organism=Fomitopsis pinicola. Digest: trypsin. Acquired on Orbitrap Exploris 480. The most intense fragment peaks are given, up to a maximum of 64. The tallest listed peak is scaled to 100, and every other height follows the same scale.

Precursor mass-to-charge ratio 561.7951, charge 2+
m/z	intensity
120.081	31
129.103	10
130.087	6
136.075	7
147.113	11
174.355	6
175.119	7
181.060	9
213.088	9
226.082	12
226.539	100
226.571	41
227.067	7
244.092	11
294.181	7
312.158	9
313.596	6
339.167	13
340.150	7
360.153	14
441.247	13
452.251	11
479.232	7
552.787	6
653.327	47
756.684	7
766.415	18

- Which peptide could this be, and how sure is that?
  QDILPDFFK
ID confidence: almost certain, 99%

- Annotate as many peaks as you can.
    147.11 y1
  294.18 y2
  441.25 y3
  653.33 y5
  766.42 y6
  244.09 b2
  129.10 y1-H2O
  130.09 y1-NH3
  226.08 b2-H2O
  227.07 b2-NH3
  339.17 b3-H2O
  340.15 b3-NH3
  452.25 b4-H2O
  552.79 parent-H2O 2+
  213.09 int. PD
  360.15 int. PDF
  120.08 immonium F

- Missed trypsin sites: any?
  It has none.